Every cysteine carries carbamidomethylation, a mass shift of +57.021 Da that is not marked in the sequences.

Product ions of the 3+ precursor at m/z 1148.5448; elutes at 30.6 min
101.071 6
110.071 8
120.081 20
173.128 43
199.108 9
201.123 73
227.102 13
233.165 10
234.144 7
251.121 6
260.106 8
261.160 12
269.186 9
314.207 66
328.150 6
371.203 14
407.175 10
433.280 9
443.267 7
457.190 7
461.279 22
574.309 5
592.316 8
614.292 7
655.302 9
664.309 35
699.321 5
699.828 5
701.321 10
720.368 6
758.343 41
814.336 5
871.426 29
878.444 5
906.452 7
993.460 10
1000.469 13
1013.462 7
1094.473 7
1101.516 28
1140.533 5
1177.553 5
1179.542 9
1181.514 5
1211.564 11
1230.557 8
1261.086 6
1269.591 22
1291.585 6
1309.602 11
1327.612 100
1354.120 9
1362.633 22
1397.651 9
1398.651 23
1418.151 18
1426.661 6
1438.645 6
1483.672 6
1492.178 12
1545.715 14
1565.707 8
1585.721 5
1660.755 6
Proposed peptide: SLLFMQWGQIVDHDLDFAPETELGSNEHSK (near certain)
Modifications: none | Molecular formula: C153H227N39O50S | Calculated monoisotopic mass: 3442.6140 Da | Intensity explained: 88% | Bonds covered: 20 of 29 | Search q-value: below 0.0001 | Precursor neutral mass: 3442.613 Da
Peaks accounted for: 234.144 -> y2, 371.203 -> y3, 614.292 -> y5, 701.321 -> y6, 758.343 -> y7, 871.426 -> y8, 1000.469 -> y9, 1101.516 -> y10, 1230.557 -> y11, 1327.612 -> y12, 664.309 -> y12++, 1398.651 -> y13, 699.828 -> y13++, 1545.715 -> y14, 1660.755 -> y15, 1013.462 -> y18++, 1269.591 -> y23++, 1362.633 -> y24++, 1426.661 -> y25++, 1492.178 -> y26++, 1565.707 -> y27++, 201.123 -> b2, 314.207 -> b3, 461.279 -> b4, 592.316 -> b5, 720.368 -> b6, 906.452 -> b7, 1309.602 -> y12-H2O, 655.302 -> y12-H2O++, 1261.086 -> y23-NH3++, 1354.120 -> y24-NH3++, 1418.151 -> y25-NH3++, 1483.672 -> y26-NH3++, 443.267 -> b4-H2O, 574.309 -> b5-H2O, 173.128 -> a2, 433.280 -> a4, 199.108 -> PE-CO internal, 227.102 -> PE internal, 233.165 -> LF-CO internal, 260.106 -> MQ internal, 261.160 -> LF internal, 328.150 -> PET internal, 407.175 -> FMQ internal, 457.190 -> PETE internal, 101.071 -> immonium Q, 110.071 -> immonium H, 120.081 -> immonium F

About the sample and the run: Proteins were subjected to digestion with trypsin. Instrument = Orbitrap Exploris 480.